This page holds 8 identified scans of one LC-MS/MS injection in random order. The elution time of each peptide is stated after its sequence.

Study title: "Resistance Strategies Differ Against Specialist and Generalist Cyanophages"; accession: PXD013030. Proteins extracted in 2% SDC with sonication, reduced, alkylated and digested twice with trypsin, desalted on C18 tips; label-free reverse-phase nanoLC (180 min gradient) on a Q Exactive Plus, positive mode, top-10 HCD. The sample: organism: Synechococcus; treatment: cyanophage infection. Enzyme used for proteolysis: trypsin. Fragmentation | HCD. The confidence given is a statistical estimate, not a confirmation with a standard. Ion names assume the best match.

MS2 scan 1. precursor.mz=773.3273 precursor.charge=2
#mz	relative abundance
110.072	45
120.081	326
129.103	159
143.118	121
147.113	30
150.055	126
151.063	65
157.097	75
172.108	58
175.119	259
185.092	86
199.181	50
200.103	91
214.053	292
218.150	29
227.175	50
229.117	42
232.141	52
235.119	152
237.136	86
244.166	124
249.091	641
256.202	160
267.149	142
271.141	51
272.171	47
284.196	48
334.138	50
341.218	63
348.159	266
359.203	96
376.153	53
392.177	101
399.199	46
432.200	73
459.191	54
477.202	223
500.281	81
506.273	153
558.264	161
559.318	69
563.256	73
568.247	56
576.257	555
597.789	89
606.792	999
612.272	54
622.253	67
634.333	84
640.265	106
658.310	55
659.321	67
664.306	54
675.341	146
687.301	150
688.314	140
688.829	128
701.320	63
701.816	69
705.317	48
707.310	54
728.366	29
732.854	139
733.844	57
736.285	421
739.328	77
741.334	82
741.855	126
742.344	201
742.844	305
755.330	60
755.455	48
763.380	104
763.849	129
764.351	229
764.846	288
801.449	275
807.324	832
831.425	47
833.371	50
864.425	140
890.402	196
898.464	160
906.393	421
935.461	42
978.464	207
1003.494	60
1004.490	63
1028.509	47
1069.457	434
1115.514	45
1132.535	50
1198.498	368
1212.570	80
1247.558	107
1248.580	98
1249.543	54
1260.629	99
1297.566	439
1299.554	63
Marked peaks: 175.119 is y1; 185.092 is b2-CH4SO; 232.141 is y2; 249.091 is b2; 348.159 is b3; 376.153 is int M(+15.99)VE; 459.191 is b4-H2O; 477.202 is b4; 576.257 is y5; 612.272 is a5; 622.253 is b5-H2O; 640.265 is b5; 736.285 is y6; 739.328 is b6; 741.334 is precursor-CH4SO 2+; 807.324 is y7; 906.393 is y8; 1069.457 is y9; 1198.498 is y10; 1297.566 is y11
Possible sequences:
  TM(+15.99)VEYVAC(+57.02)PSC(+57.02)GR - 99%
tR = 89.6 min

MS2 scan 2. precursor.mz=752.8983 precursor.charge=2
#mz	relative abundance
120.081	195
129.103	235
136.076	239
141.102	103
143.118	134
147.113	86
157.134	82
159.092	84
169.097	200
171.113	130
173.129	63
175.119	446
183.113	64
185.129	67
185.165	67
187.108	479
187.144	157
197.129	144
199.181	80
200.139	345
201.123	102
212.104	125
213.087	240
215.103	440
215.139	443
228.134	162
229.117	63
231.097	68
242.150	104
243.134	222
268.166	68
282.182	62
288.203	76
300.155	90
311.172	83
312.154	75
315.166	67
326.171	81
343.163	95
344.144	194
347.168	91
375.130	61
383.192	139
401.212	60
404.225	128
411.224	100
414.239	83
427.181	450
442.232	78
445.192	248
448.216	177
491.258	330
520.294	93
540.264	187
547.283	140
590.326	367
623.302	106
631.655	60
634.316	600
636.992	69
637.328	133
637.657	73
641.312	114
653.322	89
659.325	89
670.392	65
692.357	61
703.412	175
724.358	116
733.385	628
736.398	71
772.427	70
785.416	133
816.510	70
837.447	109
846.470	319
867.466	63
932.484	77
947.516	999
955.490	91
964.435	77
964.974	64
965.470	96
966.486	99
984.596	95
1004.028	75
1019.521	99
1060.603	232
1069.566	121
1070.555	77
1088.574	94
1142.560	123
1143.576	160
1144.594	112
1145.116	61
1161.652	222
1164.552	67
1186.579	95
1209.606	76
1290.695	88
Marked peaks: 173.129 is int VT-CO; 175.119 is y1; 183.113 is int VT-H2O; 187.108 is a2; 187.144 is int TI-CO; 197.129 is int TI-H2O; 201.123 is int VT; 213.087 is int ET-H2O; 215.103 is b2; 215.139 is int TI; 229.117 is int VE; 231.097 is int ET; 344.144 is b3; 347.168 is y3; 427.181 is b4-H2O; 445.192 is b4; 448.216 is y4; 540.264 is b5-H2O; 547.283 is y5; 634.316 is y6; 641.312 is b6-H2O; 659.325 is b6; 733.385 is y7; 846.470 is y8; 947.516 is y9; 1060.603 is y10; 1161.652 is y11; 1290.695 is y12
Possible sequences:
  DVETITLVSVTGDR - 99%
tR = 172.7 min

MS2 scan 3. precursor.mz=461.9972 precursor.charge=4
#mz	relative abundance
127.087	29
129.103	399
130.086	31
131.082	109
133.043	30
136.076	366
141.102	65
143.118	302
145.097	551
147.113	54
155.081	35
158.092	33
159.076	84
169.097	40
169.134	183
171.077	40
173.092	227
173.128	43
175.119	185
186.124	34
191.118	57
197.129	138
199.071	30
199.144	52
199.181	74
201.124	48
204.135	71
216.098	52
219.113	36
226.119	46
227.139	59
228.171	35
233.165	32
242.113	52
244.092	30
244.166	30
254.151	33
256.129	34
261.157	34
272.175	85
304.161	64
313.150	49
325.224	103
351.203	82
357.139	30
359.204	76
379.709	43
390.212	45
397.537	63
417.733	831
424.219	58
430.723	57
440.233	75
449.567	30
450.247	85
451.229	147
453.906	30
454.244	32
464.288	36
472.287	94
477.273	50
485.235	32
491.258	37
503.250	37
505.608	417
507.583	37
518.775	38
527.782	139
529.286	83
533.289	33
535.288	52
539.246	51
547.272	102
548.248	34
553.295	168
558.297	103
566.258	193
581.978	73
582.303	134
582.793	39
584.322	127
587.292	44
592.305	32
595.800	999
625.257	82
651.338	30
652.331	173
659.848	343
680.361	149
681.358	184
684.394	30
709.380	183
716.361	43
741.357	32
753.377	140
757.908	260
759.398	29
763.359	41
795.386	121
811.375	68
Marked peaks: 131.082 is int AS-CO; 141.102 is int AP-CO; 145.097 is a2; 155.081 is b2-H2O; 158.092 is y1-NH3; 159.076 is int AS; 169.097 is int AP; 169.134 is int PV-CO; 173.092 is b2; 175.119 is y1; 197.129 is int PV; 216.098 is int DQ-CO; 228.171 is int VK; 242.113 is b3-H2O; 244.092 is int DQ; 256.129 is int SAP; 313.150 is b4-H2O; 325.224 is int PVK; 357.139 is int PGSD; 397.537 is y10 3+; 417.733 is y6 2+; 440.233 is y11 3+; 450.247 is y3; 505.608 is y13 3+; 529.286 is y14 3+; 547.272 is y9 2+; 548.248 is y4-NH3; 558.297 is y15 3+; 581.978 is y16 3+; 587.292 is y10-NH3 2+; 595.800 is y10 2+; 651.338 is y11-NH3 2+; 659.848 is y11 2+; 709.380 is y12 2+; 757.908 is y13 2+
Possible sequences:
  TASAPVKPGSDLRDQFR - 99%
tR = 94.3 min

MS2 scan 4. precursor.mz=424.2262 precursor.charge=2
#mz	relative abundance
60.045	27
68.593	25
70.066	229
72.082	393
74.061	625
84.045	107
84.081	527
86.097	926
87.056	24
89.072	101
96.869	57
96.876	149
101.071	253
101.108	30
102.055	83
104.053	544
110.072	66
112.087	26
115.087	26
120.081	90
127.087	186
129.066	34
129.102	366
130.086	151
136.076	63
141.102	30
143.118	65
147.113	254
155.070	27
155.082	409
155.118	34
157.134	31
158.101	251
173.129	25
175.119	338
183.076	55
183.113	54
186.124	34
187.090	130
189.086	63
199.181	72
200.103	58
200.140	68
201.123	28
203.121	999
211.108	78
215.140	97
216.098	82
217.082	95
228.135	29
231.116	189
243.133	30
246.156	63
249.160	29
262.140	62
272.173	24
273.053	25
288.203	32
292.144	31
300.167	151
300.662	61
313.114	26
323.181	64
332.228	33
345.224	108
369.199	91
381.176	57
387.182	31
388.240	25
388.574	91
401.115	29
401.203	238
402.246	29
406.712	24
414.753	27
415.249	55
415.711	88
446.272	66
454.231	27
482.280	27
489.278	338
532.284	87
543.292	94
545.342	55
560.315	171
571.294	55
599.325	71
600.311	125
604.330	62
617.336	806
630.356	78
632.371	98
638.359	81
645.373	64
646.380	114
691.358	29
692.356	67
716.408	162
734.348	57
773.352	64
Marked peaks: 60.045 is S immonium; 72.082 is V immonium; 84.045 is Q-NH3 immonium; 86.097 is L/I immonium; 87.056 is N immonium; 101.071 is Q immonium; 104.053 is M immonium; 112.087 is R-NH3 immonium; 175.119 is y1; 200.140 is int VQ-CO; 203.121 is a2; 216.098 is int QS; 228.135 is int VQ; 231.116 is b2; 288.203 is y2; 300.167 is y5-H2O 2+; 300.662 is y5-NH3 2+; 402.246 is y3; 415.711 is precursor-NH3 2+; 489.278 is y4; 599.325 is y5-H2O; 600.311 is y5-NH3; 617.336 is y5; 716.408 is y6
Possible sequences:
  MVQSNLR - 99%
tR = 55.5 min

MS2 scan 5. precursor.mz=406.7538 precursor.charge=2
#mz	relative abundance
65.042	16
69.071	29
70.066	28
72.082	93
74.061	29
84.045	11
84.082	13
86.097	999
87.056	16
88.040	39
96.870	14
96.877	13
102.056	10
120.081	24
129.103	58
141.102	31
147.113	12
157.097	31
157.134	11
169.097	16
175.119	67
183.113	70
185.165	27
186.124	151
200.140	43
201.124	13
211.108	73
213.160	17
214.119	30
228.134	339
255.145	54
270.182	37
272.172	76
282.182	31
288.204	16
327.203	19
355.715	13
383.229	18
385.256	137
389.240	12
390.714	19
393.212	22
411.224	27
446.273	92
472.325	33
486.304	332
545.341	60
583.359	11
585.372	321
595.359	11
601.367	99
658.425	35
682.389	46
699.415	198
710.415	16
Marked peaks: 70.066 is P immonium; 72.082 is V immonium; 74.061 is T immonium; 86.097 is L/I immonium; 87.056 is N immonium; 175.119 is y1; 183.113 is int VT-H2O; 186.124 is int NV-CO; 200.140 is a2; 201.124 is int VT; 211.108 is b2-NH3; 214.119 is int NV; 228.134 is b2; 255.145 is y2-NH3; 272.172 is y2; 327.203 is b3; 385.256 is y3; 411.224 is b4-NH3; 486.304 is y4; 585.372 is y5; 682.389 is y6-NH3; 699.415 is y6
Possible sequences:
  INVTLPR - 99%
tR = 110.3 min

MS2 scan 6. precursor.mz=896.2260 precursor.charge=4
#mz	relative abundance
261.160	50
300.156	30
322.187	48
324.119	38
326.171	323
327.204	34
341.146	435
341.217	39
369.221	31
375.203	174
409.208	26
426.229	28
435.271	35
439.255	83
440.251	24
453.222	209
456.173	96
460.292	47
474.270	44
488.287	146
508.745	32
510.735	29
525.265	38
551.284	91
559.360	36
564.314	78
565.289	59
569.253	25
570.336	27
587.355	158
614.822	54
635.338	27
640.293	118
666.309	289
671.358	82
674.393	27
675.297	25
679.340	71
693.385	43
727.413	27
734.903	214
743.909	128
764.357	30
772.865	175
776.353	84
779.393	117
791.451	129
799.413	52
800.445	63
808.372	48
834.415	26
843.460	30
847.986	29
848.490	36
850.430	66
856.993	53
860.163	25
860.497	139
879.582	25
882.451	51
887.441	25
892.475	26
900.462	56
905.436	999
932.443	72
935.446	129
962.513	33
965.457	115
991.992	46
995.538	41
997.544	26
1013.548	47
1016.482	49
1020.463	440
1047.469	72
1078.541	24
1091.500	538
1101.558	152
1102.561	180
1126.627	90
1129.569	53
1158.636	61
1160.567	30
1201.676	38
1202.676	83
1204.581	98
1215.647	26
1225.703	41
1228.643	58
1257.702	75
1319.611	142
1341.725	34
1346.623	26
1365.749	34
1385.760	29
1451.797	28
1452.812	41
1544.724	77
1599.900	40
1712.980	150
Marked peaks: 261.160 is b2; 300.156 is int DIA; 322.187 is y2; 326.171 is int PLD; 327.204 is int NLV; 341.146 is int DPQ; 341.217 is int INL; 375.203 is b3; 435.271 is y3; 439.255 is int LPLD; 453.222 is y7 2+; 456.173 is int DPQD; 460.292 is a4; 488.287 is b4; 510.735 is y8 2+; 525.265 is int PQDIA; 551.284 is int PLDPQ; 559.360 is a5; 564.314 is y4; 587.355 is b5; 640.293 is int PQDIAD; 666.309 is int PLDPQD; 674.393 is b6; 679.340 is y5; 693.385 is b12 2+; 734.903 is b13-H2O 2+; 743.909 is b13 2+; 764.357 is y13-NH3 2+; 772.865 is y13 2+; 791.451 is b14-H2O 2+; 800.445 is b14 2+; 834.415 is b7; 847.986 is b15-H2O 2+; 848.490 is b15-H2O 2+ 13C; 856.993 is b15 2+; 905.436 is y7; 935.446 is y16 2+; 962.513 is b8; 991.992 is y17 2+; 1020.463 is y8; 1091.500 is y9; 1158.636 is b10; 1204.581 is y10; 1257.702 is b11; 1319.611 is y11; 1385.760 is b12; 1544.724 is y13; 1599.900 is b14; 1712.980 is b15
Possible sequences:
  FINLVSC(+57.02)KPVVQTLLPLDPQDIADPEDEIFR - 90%
tR = 226.9 min

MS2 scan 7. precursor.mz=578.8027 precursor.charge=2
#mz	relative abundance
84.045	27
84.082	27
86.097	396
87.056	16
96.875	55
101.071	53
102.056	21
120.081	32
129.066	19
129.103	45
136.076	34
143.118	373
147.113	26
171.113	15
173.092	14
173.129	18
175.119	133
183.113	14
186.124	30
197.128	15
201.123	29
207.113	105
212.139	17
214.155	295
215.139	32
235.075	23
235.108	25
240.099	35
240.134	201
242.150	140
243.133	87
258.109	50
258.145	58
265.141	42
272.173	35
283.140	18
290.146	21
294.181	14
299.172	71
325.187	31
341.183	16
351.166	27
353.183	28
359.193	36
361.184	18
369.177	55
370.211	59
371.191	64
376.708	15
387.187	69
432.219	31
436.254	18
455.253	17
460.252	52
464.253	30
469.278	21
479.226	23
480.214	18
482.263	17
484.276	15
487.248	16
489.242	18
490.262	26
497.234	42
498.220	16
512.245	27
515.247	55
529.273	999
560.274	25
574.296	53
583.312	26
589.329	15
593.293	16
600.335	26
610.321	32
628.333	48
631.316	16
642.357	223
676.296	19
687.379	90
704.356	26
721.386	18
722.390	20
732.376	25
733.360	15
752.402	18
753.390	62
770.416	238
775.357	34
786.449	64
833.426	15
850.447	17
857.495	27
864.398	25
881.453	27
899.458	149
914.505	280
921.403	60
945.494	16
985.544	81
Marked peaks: 84.045 is E-H2O immonium; 86.097 is L/I immonium; 101.071 is Q immonium; 102.056 is E immonium; 173.129 is int SL-CO; 175.119 is y1; 183.113 is int SL-H2O; 201.123 is int SL; 214.155 is int QI-CO; 215.139 is int LE-CO; 240.099 is int EQ-H2O; 240.134 is b3-H2O; 242.150 is int QI; 243.133 is int LE; 258.109 is int EQ; 258.145 is b3; 265.141 is y5 2+; 290.146 is y2; 353.183 is int LEQ-H2O; 359.193 is a4; 361.184 is y3; 369.177 is b4-H2O; 371.191 is int LEQ; 376.708 is y7-H2O 2+; 387.187 is b4; 432.219 is y4; 484.276 is int LEQI; 487.248 is a5; 497.234 is b5-H2O; 498.220 is b5-NH3; 512.245 is y5-NH3; 515.247 is b5; 529.273 is y5; 600.335 is a6; 610.321 is b6-H2O; 628.333 is b6; 642.357 is y6; 752.402 is y7-H2O; 753.390 is y7-NH3; 770.416 is y7; 881.453 is y8-H2O; 899.458 is y8
Possible sequences:
  GSLEQIPAADR - 99%
tR = 93.0 min

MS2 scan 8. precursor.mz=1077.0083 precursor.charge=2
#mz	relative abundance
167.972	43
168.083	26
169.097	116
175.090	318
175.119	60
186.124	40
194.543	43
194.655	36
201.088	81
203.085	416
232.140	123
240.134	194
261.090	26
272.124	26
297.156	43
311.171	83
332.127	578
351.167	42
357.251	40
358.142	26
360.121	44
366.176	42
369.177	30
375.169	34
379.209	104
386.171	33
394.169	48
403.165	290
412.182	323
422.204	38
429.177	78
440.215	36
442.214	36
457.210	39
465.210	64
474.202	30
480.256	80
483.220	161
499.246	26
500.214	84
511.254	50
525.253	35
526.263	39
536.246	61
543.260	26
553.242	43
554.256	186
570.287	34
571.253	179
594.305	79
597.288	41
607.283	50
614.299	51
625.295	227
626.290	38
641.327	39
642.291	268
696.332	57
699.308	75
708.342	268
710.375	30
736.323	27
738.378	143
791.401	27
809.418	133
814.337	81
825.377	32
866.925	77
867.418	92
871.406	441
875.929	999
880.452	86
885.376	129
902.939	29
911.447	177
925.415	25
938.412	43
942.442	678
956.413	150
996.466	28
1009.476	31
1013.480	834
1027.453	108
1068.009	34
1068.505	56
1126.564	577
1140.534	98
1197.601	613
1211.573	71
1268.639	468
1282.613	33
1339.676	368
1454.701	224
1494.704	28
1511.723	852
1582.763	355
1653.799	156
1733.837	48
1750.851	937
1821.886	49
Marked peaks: 169.097 is int AP; 175.090 is a2; 175.119 is y1; 201.088 is int EA; 203.085 is b2; 232.140 is y2; 240.134 is int APA; 261.090 is int ME; 297.156 is int PAAG; 311.171 is int APAA; 332.127 is b3; 369.177 is int EAPA; 375.169 is a4; 379.209 is y3; 403.165 is b4; 412.182 is int PAAGD; 429.177 is int MEAP; 480.256 is y4; 483.220 is int PAAGDA; 500.214 is b5; 543.260 is a6; 553.242 is b6-H2O; 571.253 is b6; 594.305 is y5; 614.299 is a7; 642.291 is b7; 699.308 is b8; 708.342 is y6; 814.337 is b9; 866.925 is y18-H2O 2+; 867.418 is y18-NH3 2+; 871.406 is y7; 875.929 is y18 2+; 885.376 is b10; 902.939 is y19-NH3 2+; 911.447 is y19 2+; 925.415 is y8-NH3; 938.412 is b11-H2O; 942.442 is y8; 956.413 is b11; 1013.480 is y9; 1027.453 is b12; 1068.009 is precursor-H2O 2+; 1068.505 is precursor-H2O 2+ 13C; 1126.564 is y10; 1140.534 is b13; 1197.601 is y11; 1211.573 is b14; 1268.639 is y12; 1282.613 is b15; 1339.676 is y13; 1454.701 is y14; 1494.704 is y15-NH3; 1511.723 is y15; 1582.763 is y16; 1653.799 is y17; 1733.837 is y18-NH3; 1750.851 is y18; 1821.886 is y19
Possible sequences:
  AMEAPAAGDAAALAAYNNTFGR - 99%
tR = 177.8 min